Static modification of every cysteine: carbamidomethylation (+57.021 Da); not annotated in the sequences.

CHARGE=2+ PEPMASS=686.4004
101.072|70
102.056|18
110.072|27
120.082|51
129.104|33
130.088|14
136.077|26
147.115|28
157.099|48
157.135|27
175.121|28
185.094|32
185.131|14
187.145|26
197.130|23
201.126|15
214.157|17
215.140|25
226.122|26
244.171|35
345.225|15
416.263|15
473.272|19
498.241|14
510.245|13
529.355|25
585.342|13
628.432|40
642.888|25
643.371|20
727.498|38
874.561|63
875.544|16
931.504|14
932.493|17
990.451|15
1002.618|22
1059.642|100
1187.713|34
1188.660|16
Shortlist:
* SPQGQFVVLAGLR (0.99)
Mods: none | Elemental formula: C62H102N18O17 | Monoisotopic mass: 1370.7670 Da | Error: +14.0 ppm | Explained intensity: 52% | Bonds covered: 10 of 12 | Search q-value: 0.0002 | Protein match: Eukaryotic translation initiation factor 3 subunit B (EIF3B, P55884) | Neutral mass: 1370.786 Da | Peptide ends: one end was not made by the enzyme
Ion assignments:
101.072|70 Imm-Q
102.056|18 unassigned
110.072|27 unassigned
120.082|51 Imm-F
129.104|33 unassigned
130.088|14 unassigned
136.077|26 unassigned
147.115|28 unassigned
157.099|48 a_2
157.135|27 unassigned
175.121|28 y_1
185.094|32 b_2
185.131|14 unassigned
187.145|26 unassigned
197.130|23 unassigned
201.126|15 unassigned
214.157|17 unassigned
215.140|25 unassigned
226.122|26 unassigned
244.171|35 unassigned
345.225|15 y_3
416.263|15 y_4
473.272|19 unassigned
498.241|14 b_5
510.245|13 unassigned
529.355|25 y_5
585.342|13 unassigned
628.432|40 unassigned
642.888|25 y_12 2+
643.371|20 unassigned
727.498|38 y_7
874.561|63 y_8
875.544|16 unassigned
931.504|14 unassigned
932.493|17 unassigned
990.451|15 unassigned
1002.618|22 y_9
1059.642|100 y_10
1187.713|34 y_11
1188.660|16 unassigned

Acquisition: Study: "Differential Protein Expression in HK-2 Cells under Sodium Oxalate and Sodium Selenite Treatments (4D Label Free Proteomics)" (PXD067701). The sample material stems from Homo sapiens. Recorded for this sample: strain: HK-2; material: cells; treatment: sodium oxalate. Proteins were subjected to digestion with trypsin. Fragmentation was carried out by HCD, with Q Exactive as the instrument.